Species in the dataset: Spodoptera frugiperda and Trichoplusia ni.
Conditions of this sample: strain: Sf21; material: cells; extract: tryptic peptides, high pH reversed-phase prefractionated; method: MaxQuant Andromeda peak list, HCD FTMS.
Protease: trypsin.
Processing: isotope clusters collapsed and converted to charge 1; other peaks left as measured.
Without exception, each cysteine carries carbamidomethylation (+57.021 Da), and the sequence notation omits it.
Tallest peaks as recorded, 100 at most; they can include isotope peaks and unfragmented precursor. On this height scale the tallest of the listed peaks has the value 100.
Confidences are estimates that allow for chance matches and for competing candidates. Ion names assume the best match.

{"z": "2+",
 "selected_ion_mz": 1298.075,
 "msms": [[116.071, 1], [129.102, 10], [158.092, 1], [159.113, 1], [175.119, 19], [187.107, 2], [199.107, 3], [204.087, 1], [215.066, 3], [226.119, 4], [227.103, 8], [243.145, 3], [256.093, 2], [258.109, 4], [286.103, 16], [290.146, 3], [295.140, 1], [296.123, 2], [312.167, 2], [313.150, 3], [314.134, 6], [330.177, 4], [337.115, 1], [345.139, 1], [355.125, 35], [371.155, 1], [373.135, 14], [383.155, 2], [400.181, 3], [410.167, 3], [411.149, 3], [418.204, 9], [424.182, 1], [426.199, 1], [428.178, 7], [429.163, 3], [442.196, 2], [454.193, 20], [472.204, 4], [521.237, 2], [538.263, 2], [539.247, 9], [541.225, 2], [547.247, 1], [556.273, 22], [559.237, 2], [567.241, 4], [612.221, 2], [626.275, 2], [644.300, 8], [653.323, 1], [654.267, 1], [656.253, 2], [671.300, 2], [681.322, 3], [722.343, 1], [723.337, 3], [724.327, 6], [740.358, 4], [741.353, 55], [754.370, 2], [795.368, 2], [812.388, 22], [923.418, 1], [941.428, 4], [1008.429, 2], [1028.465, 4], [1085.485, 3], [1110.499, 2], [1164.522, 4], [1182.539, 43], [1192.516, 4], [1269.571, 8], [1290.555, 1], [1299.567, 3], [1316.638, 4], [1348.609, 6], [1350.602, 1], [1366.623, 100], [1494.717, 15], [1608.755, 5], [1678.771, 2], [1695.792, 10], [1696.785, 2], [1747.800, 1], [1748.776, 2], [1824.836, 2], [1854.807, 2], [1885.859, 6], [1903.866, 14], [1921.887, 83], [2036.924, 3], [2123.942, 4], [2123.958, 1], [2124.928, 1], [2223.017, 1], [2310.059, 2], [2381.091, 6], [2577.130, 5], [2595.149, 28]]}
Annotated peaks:
* 175.12 = y1
* 290.15 = y2
* 418.20 = y3
* 547.25 = y4
* 644.30 = y5
* 741.35 = y6
* 812.39 = y7
* 941.43 = y8
* 1028.47 = y9
* 1085.49 = y10
* 1182.54 = y11
* 1269.57 = y12
* 1366.62 = y13
* 1494.72 = y14
* 1608.76 = y15
* 1695.79 = y16
* 1824.84 = y17
* 1921.89 = y18
* 2036.92 = y19
* 2123.94 = y20
* 2223.02 = y21
* 2310.06 = y22
* 2381.09 = y23
* 215.07 = b2
* 286.10 = b3
* 373.14 = b4
* 472.20 = b5
* 559.24 = b6
* 1854.81 = b19
* 158.09 = y1-NH3
* 723.34 = y6-H2O
* 724.33 = y6-NH3
* 795.37 = y7-NH3
* 923.42 = y8-H2O
* 1164.52 = y11-H2O
* 1348.61 = y13-H2O
* 1678.77 = y16-NH3
* 1903.87 = y18-H2O
* 355.13 = b4-H2O
* 454.19 = b5-H2O
* 541.23 = b6-H2O
* 656.25 = b7-H2O
* 258.11 = a3
* 345.14 = a4
* 2595.15 = p
* 159.11 = int(SV-CO)
* 187.11 = int(SV)
* 199.11 = int(PE-CO)
* 227.10 = int(PE)
* 243.15 = int(NK)
* 296.12 = int(PES-H2O)
* 312.17 = int(SNK-H2O)
* 314.13 = int(PES)
* 330.18 = int(SNK)
* 371.16 = int(PGSE)
* 426.20 = int(PSPGS)
* 428.18 = int(PESN)
* 429.16 = int(SDPE)
* 442.20 = int(PGSEA)
* 539.25 = int(PGSEAP)
* 556.27 = int(PESNK)
* 567.24 = int(PPEQD)
* 653.32 = int(PESNKP)
* 1696.79 = y16+i
* 2124.93 = y20+i
Likeliest peptide: (ac)-GDASVSDPESNKPSPGSEAPPEQDR (confidence 99%)
PTMs: acetylation on the N-terminus
Calculated mass: 2594.1368 Da
Bond coverage: 23 of 24
Precursor neutral mass: 2594.135 Da